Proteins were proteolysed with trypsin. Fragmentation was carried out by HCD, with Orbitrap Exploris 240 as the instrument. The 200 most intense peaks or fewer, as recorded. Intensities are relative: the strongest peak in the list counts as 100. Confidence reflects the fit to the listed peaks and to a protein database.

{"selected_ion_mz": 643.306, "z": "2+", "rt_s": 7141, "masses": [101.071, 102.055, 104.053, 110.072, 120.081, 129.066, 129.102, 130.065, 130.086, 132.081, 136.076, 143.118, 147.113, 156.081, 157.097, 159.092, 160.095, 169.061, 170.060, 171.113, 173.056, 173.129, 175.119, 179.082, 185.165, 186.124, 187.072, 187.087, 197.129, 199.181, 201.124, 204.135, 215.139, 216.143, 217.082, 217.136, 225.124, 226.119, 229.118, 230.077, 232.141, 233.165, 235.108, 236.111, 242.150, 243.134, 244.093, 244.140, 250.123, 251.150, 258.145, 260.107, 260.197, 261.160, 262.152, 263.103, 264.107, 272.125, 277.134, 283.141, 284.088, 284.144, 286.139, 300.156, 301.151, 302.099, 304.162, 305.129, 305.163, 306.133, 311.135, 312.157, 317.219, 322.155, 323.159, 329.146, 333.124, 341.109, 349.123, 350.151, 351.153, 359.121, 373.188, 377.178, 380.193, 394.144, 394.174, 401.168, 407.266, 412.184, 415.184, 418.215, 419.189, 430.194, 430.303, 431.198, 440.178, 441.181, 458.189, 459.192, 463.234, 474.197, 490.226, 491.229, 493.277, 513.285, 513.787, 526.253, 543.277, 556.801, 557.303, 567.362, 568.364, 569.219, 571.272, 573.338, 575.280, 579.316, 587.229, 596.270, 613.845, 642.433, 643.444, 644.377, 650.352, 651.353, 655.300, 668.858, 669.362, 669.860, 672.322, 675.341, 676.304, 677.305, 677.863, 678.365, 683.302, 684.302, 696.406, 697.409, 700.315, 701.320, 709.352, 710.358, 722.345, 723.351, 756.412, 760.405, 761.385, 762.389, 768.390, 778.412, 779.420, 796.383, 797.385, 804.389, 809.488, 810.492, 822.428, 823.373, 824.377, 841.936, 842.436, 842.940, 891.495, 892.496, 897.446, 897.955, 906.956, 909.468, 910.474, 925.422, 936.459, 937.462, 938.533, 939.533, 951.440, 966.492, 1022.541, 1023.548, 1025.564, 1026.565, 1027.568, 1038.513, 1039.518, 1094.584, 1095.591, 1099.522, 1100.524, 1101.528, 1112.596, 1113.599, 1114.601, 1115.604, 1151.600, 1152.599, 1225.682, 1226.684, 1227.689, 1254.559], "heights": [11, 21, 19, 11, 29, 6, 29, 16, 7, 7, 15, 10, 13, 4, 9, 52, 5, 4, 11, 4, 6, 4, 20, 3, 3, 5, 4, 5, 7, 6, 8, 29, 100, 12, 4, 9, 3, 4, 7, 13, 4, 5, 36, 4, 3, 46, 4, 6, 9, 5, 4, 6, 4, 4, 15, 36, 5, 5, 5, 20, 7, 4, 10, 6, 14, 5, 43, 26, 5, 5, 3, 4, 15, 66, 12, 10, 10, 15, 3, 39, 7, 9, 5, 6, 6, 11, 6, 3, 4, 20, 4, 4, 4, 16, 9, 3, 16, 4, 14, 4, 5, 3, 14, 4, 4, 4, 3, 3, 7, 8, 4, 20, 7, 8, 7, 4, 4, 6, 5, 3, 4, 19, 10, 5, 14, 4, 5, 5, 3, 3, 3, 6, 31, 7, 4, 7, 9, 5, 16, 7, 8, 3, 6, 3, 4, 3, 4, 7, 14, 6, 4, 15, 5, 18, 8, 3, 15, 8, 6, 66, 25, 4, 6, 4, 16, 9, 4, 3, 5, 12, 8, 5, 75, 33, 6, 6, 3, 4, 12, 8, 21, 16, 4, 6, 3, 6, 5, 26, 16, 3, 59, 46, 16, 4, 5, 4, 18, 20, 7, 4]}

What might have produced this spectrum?
WYIFWADER [confident]

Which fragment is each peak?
{"102.055": "immonium E", "120.081": "immonium F", "136.076": "immonium Y", "159.092": "immonium W", "160.095": "immonium W 13C", "175.119": "y1", "304.162": "y2", "305.163": "y2 13C", "322.155": "a2", "323.159": "a2 13C", "350.151": "b2", "351.153": "b2 13C", "419.189": "y3", "463.234": "b3", "490.226": "y4", "491.229": "y4 13C", "676.304": "y5", "677.305": "y5 13C", "768.390": "a5", "796.383": "b5", "797.385": "b5 13C", "823.373": "y6", "824.377": "y6 13C", "936.459": "y7", "937.462": "y7 13C", "1099.522": "y8", "1100.524": "y8 13C", "1101.528": "y8 13C2"}

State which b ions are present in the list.
b2, b3 and b5.

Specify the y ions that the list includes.
y1, y2, y3, y4, y5, y6, y7 and y8.

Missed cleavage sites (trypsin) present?
No missed cleavages.

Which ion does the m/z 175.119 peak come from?
Assignment for m/z 175.119: y1, i.e. the last residue (R), charge 1+.